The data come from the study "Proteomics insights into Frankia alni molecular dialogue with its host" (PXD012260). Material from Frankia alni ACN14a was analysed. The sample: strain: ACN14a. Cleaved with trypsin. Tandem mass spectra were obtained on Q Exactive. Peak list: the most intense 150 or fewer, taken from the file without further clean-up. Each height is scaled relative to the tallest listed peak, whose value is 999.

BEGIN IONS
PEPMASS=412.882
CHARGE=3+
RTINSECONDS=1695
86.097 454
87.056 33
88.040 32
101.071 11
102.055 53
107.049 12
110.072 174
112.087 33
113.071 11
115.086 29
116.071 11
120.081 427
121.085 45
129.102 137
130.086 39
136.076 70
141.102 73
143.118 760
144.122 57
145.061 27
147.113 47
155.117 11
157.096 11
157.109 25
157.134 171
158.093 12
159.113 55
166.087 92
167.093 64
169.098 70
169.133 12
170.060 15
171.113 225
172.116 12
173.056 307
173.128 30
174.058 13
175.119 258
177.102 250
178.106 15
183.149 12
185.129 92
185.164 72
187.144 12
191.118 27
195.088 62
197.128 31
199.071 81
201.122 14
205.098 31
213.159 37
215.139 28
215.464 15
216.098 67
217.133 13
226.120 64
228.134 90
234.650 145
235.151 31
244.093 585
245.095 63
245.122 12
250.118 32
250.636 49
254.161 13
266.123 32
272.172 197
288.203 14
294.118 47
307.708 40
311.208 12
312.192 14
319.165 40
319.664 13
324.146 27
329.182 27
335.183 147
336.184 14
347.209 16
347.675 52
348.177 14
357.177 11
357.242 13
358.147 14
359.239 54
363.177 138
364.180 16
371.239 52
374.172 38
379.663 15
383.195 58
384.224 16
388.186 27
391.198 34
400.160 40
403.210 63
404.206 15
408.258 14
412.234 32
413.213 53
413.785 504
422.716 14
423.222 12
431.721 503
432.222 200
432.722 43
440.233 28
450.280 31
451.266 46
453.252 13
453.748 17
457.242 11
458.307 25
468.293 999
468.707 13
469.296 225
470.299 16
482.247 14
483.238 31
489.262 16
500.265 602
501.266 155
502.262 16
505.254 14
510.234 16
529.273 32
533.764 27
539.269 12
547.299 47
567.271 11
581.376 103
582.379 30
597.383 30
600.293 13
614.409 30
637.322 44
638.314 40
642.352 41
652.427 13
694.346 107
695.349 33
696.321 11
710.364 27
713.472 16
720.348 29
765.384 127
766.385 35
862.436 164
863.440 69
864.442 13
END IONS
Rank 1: AVGFPAGHPPMR
Est. probability: 99%
Mods: none
Elemental formula: C56H85N17O13S
Calculated mass: 1235.6233 Da
Share of listed intensity explained: 41%
Protein: Two-component sensor (FRAAL4748, Q0RGJ8)
Location: 156-167
Neutral mass: 1235.624 Da
Annotated peaks:
110.072: immonium H
112.087: immonium R-17
120.081: immonium F
121.085: immonium F M+1
143.118: a2
144.122: a2 M+1
157.109: y1-18
158.093: y1-17
171.113: b2
172.116: b2 M+1
175.119: y1
226.120: internal PAG
228.134: b3
250.636: y4^2
266.123: internal AGH
319.165: y5^2
319.664: y5^2 M+1
347.675: y6^2
348.177: y6^2 M+1
363.177: internal PAGH
364.180: internal PAGH M+1
383.195: y7^2
403.210: y3
431.721: y8^2
432.222: y8^2 M+1
432.722: y8^2 M+2
457.242: b10-18^2
483.238: y4-17
500.265: y4
501.266: y4 M+1
505.254: y9^2
533.764: y10^2
637.322: y5
694.346: y6
695.349: y6 M+1
765.384: y7
766.385: y7 M+1
862.436: y8
863.440: y8 M+1
864.442: y8 M+2